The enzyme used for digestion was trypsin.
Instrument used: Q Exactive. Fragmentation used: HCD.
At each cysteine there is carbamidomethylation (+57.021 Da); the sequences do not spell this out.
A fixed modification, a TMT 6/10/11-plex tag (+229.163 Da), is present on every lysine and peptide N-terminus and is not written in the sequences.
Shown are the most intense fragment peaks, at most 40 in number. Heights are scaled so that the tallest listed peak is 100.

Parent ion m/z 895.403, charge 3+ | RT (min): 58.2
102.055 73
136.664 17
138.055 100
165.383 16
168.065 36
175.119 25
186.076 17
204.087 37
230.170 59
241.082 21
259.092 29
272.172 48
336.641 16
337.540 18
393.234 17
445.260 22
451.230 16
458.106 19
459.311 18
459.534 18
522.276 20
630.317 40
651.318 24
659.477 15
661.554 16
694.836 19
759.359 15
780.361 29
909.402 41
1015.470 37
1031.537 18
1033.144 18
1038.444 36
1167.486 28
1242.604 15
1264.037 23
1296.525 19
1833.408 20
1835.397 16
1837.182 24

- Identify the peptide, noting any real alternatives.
  YEEEEEEEEGGISTQQCRPR
Confidence in the match: 0.99

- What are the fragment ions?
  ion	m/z
immonium E	102.06
y1	175.12
whole tag	230.17
y2	272.17
b1	393.23
b2	522.28
y11++	630.32
b3	651.32
y12++	694.84
y13++	759.36
b4	780.36
b5	909.40
y8-NH3	1015.47
b6	1038.44
b7	1167.49
y11-NH3	1242.60
b8	1296.53